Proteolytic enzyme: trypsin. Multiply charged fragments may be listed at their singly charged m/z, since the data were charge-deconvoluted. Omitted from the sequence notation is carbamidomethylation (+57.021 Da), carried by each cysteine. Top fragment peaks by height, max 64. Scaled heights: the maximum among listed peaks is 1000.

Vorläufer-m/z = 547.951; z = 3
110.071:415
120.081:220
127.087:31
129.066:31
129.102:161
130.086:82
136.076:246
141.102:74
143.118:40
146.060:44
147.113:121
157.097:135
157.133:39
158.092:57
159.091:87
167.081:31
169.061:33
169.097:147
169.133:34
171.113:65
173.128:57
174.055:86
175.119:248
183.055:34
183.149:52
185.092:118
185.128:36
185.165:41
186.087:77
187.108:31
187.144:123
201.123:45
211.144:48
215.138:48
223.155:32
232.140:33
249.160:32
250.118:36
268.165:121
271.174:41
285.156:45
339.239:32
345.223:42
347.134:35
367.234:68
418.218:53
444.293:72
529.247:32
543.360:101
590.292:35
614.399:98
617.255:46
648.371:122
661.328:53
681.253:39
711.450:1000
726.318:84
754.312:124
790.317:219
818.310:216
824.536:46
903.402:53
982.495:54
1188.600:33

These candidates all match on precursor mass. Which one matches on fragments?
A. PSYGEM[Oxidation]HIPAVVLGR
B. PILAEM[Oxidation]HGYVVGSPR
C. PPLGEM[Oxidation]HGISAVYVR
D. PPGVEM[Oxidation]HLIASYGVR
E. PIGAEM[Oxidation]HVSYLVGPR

The answer is A, PSYGEM[Oxidation]HIPAVVLGR. The matched b and y ions number 11 for A, 2 for B, 1 for C, 1 for D and 4 for E.

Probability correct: 99%
Peak identities: 175.119: y1 | 232.140: y2 | 345.223: y3 | 444.293: y4 | 543.360: y5 | 614.399: y6 | 711.450: y7 | 824.536: y8 | 185.092: b2 | 681.253: b6 | 818.310: b7 | 158.092: y1-17 | 167.081: b2-18 | 617.255: b6-64 | 754.312: b7-64 | 157.097: a2 | 790.317: a7 | 141.102: int PA-28 | 143.118: int AV-28 | 169.097: int PA | 171.113: int AV | 183.149: int IP-28 | 211.144: int IP | 268.165: int PAV | 367.234: int PAVV | 110.071: immonium H | 136.076: immonium Y